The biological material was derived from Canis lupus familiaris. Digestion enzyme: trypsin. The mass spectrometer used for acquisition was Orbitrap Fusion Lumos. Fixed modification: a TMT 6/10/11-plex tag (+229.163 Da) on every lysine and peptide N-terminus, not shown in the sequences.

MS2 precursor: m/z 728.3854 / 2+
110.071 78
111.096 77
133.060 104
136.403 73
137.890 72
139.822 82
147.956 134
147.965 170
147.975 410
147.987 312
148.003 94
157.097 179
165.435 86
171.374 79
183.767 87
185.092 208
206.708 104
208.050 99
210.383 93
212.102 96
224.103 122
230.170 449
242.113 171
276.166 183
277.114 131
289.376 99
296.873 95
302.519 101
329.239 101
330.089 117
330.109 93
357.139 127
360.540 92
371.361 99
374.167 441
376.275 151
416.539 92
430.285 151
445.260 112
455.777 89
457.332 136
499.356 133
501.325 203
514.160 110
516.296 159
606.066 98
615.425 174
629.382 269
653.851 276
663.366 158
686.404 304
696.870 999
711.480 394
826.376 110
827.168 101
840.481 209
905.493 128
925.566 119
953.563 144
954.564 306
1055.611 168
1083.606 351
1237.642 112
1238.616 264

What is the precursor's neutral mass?
1454.756 Da; that is (m/z − 1.00728) times 2.

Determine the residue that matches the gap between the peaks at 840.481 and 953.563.
The distance between the peaks is 113.082, which fits the residue mass of leucine or isoleucine (L/I), 113.084.

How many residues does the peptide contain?
It contains 13 residues.

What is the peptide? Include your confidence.
1. VTAQGPGLEPSGN, probability 99%

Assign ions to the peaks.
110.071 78 ?
111.096 77 ?
133.060 104 y1
136.403 73 ?
137.890 72 ?
139.822 82 ?
147.956 134 ?
147.965 170 ?
147.975 410 ?
147.987 312 ?
148.003 94 ?
157.097 179 ?
165.435 86 ?
171.374 79 ?
183.767 87 ?
185.092 208 ?
206.708 104 ?
208.050 99 ?
210.383 93 ?
212.102 96 ?
224.103 122 ?
230.170 449 intact tag
242.113 171 ?
276.166 183 ?
277.114 131 y3
289.376 99 ?
296.873 95 ?
302.519 101 ?
329.239 101 b1
330.089 117 ?
330.109 93 ?
357.139 127 y4-17
360.540 92 ?
371.361 99 ?
374.167 441 y4
376.275 151 ?
416.539 92 ?
430.285 151 b2
445.260 112 ?
455.777 89 ?
457.332 136 ?
499.356 133 ?
501.325 203 b3
514.160 110 ?
516.296 159 ?
606.066 98 ?
615.425 174 ?
629.382 269 b4
653.851 276 ?
663.366 158 ?
686.404 304 b5
696.870 999 ?
711.480 394 ?
826.376 110 ?
827.168 101 ?
840.481 209 b7
905.493 128 ?
925.566 119 a8
953.563 144 b8
954.564 306 ?
1055.611 168 ?
1083.606 351 ?
1237.642 112 ?
1238.616 264 ?

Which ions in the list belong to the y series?
y1, y3 and y4.

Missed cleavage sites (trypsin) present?
No, none.

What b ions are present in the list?
b1, b2, b3, b4, b5, b7 and b8.